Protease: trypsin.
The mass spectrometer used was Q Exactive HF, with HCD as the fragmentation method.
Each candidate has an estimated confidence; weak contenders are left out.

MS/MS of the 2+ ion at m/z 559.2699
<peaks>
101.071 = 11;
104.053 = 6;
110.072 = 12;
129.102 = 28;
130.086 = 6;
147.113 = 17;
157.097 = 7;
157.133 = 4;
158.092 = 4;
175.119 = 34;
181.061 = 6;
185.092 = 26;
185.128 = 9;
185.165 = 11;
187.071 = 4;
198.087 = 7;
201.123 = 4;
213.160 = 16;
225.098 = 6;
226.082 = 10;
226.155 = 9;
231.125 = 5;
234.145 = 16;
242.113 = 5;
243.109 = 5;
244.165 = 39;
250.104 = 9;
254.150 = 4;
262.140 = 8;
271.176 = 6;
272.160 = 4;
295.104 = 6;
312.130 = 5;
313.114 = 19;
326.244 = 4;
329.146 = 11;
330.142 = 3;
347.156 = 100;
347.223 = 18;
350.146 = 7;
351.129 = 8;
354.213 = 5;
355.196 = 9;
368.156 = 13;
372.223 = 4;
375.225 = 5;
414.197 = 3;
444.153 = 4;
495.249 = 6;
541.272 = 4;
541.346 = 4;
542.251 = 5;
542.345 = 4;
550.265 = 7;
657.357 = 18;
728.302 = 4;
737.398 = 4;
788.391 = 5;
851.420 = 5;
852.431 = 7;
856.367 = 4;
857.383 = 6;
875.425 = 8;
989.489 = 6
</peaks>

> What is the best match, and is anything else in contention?
QNSMVGEQPK 0.99

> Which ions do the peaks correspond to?
a1 101.071; immonium M 104.053; y1-H2O 129.102; y1-NH3 130.086; y1 147.113; b2-H2O 225.098; b2-NH3 226.082; y2-H2O 226.155; b2 243.109; y2 244.165; b3-H2O 312.130; b3-NH3 313.114; b3 330.142; y3-H2O 354.213; y3-NH3 355.196; y3 372.223; int VGEQ 414.197; b4-NH3 444.153; y9++ 495.249; y5-NH3 541.272; p-H2O++ 550.265; y6 657.357; b7-H2O 728.302; y7 788.391; b8-H2O 856.367; y8 875.425; y9 989.489

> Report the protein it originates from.
Uncharacterized protein (CHLRE_10g450450v5, A0A2K3DB52), residues 314 to 323.

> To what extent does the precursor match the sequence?
m/z (calc) = 559.2690; error = +1.7 ppm.